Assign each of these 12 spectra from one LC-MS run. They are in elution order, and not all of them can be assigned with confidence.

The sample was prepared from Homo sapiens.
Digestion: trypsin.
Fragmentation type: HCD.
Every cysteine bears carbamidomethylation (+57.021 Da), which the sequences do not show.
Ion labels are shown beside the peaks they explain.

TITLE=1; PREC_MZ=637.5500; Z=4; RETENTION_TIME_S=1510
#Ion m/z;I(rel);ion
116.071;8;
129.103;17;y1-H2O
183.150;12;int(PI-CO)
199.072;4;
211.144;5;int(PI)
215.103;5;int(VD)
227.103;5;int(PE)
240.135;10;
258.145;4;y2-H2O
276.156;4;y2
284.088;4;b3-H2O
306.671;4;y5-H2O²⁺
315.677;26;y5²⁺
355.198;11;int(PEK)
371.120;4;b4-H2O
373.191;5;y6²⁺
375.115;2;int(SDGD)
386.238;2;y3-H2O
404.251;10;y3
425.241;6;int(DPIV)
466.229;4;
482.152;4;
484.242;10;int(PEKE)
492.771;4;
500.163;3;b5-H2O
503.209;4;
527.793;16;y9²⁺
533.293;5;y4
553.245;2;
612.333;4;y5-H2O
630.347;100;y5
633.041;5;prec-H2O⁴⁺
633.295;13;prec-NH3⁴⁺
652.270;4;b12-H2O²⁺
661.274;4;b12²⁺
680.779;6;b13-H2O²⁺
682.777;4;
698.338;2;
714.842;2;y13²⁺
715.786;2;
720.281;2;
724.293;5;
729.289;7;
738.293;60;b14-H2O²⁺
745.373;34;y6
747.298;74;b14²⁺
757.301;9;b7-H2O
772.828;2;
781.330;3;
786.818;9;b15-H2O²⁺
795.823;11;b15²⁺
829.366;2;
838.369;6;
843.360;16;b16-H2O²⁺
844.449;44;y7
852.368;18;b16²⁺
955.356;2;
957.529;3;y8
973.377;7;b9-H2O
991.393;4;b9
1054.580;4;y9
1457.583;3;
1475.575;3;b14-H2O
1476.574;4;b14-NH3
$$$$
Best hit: EGDSEKESEKSDGDPIVDPEKEK (confidence 90%)
Modified residues: none; Formula: C104H167N27O47

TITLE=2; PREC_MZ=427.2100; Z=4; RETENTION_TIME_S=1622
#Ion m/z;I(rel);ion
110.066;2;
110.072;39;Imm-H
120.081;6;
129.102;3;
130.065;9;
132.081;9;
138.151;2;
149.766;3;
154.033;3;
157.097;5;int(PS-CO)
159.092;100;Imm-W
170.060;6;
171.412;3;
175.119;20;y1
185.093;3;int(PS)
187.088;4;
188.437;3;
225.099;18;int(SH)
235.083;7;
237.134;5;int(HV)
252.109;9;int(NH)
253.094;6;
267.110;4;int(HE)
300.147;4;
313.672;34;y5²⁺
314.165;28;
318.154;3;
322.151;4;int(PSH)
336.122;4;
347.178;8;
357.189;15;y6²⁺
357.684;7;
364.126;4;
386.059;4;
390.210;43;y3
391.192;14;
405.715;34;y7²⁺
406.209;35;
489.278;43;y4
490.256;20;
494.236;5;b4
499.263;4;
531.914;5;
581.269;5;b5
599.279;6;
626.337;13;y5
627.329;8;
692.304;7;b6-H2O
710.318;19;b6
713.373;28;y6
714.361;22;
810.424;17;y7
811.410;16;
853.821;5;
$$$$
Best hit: INHESQ[+0.9840]WPSHVSQR (confidence 50%); or INHESQWPSHVSQR as its M+1 isotope (confidence 35%)
The 1 Da shift has two readings: isotope or deamidation.

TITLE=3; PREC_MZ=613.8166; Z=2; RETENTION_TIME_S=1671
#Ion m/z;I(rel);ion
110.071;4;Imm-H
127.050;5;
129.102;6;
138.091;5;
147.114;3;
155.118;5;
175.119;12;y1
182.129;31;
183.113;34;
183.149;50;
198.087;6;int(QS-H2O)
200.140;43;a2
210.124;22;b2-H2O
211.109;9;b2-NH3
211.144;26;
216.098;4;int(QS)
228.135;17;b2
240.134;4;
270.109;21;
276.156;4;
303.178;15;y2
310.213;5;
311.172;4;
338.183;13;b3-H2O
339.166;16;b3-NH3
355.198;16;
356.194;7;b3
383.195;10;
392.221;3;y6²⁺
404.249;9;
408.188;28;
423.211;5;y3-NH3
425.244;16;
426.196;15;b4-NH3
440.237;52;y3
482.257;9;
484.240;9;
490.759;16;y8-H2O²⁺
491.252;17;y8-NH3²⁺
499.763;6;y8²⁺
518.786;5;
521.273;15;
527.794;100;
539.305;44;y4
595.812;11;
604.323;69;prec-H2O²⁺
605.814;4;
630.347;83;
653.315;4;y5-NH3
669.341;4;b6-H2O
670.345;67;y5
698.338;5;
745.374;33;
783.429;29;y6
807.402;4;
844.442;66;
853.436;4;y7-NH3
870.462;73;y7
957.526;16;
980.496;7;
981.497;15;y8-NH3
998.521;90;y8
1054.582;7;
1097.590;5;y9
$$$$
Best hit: QVQSLMVHQR as its M+1 isotope (confidence 90%)
Modified residues: none; Formula: C51H88N18O15S

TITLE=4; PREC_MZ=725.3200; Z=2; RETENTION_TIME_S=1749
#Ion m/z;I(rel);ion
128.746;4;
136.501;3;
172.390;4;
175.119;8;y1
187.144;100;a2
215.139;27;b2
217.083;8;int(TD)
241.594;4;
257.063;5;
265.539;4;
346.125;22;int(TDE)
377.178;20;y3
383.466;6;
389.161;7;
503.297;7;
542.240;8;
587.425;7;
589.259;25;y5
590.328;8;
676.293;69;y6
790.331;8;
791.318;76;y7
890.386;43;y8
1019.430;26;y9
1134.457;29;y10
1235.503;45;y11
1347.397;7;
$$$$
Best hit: TLTDEVN[+0.9840]SPDSDR (confidence 99%)
Modified residues: deamidation on N7; Formula: C57H92N16O28

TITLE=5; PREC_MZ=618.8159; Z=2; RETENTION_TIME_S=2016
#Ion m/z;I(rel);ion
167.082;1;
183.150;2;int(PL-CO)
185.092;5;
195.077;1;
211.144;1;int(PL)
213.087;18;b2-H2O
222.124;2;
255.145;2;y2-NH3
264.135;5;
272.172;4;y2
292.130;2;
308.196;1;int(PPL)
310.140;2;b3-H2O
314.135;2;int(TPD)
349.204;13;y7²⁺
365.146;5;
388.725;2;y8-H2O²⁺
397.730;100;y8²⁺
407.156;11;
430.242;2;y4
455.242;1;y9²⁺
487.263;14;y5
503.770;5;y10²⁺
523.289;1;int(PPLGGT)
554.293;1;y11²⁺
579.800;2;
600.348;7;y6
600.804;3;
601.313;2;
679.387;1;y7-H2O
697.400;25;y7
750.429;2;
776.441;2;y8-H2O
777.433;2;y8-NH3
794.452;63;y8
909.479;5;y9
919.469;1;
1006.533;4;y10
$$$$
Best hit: [+42.0106]-STPDPPLGGTPR (confidence 99%)
Modified residues: acetylation on the N-terminus; Formula: C53H85N15O19

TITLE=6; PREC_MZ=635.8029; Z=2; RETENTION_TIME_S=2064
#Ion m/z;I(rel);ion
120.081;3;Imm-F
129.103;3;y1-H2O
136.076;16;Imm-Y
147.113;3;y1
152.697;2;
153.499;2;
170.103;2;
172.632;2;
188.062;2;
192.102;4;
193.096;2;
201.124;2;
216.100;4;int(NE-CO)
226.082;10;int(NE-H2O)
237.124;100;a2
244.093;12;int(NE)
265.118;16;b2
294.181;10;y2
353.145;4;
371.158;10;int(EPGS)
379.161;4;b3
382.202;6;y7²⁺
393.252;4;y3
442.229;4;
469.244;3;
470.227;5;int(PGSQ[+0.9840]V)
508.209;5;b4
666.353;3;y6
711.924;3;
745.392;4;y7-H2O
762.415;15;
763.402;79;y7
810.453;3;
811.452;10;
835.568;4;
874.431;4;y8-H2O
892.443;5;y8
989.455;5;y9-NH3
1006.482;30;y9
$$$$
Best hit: TYNEPGSQ[+0.9840]VFK (confidence 99%)
Modified residues: deamidation on Q8; Formula: C57H83N13O20

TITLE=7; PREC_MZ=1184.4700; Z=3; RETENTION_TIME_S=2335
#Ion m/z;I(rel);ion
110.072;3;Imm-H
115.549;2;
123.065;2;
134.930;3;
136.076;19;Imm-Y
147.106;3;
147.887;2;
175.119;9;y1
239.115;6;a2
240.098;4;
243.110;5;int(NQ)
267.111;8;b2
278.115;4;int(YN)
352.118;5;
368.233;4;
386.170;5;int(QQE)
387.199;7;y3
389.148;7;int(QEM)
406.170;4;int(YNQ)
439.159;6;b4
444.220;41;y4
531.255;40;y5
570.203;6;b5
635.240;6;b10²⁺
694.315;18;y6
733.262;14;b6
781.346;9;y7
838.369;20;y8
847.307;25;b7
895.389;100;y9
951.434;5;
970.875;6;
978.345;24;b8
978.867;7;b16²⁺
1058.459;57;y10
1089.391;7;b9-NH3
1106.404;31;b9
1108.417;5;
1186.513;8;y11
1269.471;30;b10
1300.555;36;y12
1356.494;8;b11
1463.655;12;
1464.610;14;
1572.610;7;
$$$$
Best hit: HEGDMYNMQYSSQQQEMYNQYGGSYSGPDR as its M+1 isotope (confidence 25%); or HEGDMYNMQYSSQQQ[+0.9840]EMYNQYGGSYSGPDR (confidence 20%); or HEGDMYNMQYSSQQ[+0.9840]QEMYNQYGGSYSGPDR (confidence 15%); or HEGDMYNMQYSSQQQEMYN[+0.9840]QYGGSYSGPDR (confidence 15%)

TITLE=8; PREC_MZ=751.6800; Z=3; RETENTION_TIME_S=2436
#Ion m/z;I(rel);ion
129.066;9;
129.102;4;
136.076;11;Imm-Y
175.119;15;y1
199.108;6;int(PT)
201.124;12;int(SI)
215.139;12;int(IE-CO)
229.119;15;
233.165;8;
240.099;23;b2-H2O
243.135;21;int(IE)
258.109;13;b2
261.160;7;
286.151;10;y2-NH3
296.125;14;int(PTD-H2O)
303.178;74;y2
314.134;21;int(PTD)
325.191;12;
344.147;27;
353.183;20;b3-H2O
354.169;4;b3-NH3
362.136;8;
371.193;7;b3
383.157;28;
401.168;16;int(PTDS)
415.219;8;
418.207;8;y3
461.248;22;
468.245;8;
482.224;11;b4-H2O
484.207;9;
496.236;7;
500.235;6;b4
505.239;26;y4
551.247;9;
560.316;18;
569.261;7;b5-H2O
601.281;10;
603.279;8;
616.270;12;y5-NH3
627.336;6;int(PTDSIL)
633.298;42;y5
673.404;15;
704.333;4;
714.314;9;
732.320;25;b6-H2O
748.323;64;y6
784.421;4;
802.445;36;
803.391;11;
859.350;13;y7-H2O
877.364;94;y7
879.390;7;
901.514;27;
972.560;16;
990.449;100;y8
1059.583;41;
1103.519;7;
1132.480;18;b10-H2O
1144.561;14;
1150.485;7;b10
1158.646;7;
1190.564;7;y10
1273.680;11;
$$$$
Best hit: Q[+0.9840]QIESYPTDSILEDQSDQR (confidence 85%); or QQ[+0.9840]IESYPTDSILEDQSDQR (confidence 10%)
Positional isomers that this scan does not fully resolve.
Modified residues: deamidation on Q1; Formula: C93H145N25O40

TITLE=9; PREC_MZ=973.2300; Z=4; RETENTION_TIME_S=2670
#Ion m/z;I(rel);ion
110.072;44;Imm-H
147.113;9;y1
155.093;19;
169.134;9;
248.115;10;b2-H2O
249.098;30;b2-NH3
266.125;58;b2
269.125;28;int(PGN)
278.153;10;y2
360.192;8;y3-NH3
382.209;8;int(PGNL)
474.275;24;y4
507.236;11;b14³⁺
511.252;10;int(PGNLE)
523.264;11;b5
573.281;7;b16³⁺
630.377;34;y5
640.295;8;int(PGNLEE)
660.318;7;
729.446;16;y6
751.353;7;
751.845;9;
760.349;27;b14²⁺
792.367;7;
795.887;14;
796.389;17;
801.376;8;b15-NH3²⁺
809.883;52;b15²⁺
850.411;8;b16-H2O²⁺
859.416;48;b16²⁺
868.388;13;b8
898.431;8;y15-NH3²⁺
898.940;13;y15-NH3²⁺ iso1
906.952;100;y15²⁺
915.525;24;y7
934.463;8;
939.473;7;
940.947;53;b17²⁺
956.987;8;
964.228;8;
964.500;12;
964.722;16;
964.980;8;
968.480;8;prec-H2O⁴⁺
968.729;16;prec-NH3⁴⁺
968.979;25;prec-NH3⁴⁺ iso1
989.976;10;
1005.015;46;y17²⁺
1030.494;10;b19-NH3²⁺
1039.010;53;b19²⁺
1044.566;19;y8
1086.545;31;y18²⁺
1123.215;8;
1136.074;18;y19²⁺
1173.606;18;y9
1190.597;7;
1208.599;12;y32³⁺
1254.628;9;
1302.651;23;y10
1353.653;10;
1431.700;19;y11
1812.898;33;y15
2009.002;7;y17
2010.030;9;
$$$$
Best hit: HQGTVTEDKNNASHVVYPVPGNLEEEEWVRPVMK as its M+1 isotope (confidence 90%)
Modified residues: none; Formula: C170H262N48O55S

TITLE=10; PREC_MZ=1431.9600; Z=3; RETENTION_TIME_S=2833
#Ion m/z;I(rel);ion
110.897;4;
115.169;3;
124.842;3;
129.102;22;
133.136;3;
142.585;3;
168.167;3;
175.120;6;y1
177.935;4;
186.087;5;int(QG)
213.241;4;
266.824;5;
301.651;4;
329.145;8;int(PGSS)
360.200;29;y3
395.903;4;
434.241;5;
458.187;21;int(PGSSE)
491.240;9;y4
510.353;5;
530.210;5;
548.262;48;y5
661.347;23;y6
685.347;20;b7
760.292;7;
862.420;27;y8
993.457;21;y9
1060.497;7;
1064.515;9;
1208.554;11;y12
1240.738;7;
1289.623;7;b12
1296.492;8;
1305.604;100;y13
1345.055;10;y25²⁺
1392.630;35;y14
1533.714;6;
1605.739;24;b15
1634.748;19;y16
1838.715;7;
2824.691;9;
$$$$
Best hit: KVPGSSEPFMTQGQMPN[+0.9840]SSMQDMYNQSPSGAMSNLGMGQR (confidence 40%); or KVPGSSEPFMTQGQMPNSSMQ[+0.9840]DMYNQSPSGAMSNLGMGQR (confidence 25%); or KVPGSSEPFMTQGQMPNSSMQDMYNQSPSGAMSNLGMGQR as its M+1 isotope (confidence 20%)

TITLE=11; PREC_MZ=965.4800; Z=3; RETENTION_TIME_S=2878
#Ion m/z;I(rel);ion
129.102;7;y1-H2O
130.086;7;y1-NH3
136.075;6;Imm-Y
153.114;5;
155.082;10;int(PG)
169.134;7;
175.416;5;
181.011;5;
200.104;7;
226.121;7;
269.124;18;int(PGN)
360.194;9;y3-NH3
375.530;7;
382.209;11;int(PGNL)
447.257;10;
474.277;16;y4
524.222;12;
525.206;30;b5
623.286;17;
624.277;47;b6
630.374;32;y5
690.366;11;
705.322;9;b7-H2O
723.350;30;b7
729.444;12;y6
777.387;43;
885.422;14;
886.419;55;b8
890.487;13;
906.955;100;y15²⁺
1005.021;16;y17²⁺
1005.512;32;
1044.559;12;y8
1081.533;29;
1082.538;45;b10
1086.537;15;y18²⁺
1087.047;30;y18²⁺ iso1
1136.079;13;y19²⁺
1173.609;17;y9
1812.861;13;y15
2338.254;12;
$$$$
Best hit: N[+0.9840]NASHVVYPVPGNLEEEEWVRPVMK (confidence 55%); or NN[+0.9840]ASHVVYPVPGNLEEEEWVRPVMK (confidence 35%)
Positional isomers that this scan does not fully resolve.

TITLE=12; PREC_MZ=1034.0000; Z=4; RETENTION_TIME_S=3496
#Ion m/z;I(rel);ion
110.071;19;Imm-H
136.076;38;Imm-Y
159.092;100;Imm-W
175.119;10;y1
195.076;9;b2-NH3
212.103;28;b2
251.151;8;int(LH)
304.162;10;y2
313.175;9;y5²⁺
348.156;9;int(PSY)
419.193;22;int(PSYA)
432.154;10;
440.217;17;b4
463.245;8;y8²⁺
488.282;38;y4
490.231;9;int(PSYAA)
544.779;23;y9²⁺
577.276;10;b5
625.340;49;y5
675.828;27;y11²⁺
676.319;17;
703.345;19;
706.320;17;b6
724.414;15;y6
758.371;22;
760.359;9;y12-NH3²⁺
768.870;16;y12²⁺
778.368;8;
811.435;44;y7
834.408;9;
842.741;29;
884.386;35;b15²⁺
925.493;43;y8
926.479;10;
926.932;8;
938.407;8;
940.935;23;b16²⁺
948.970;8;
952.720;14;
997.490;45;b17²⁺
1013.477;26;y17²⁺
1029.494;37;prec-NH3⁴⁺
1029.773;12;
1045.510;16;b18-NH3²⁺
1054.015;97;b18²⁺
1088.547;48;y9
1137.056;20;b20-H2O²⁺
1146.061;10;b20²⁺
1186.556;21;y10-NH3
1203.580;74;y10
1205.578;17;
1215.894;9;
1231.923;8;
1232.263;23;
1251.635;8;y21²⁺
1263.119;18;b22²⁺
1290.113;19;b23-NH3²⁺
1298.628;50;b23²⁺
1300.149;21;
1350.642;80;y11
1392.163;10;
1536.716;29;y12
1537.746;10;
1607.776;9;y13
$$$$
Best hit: NPDLHEDNVTEQTHHIIIPSYAAWFDYNSVHAIER as its M+1 isotope (confidence 90%)
Modified residues: none; Formula: C185H267N51O58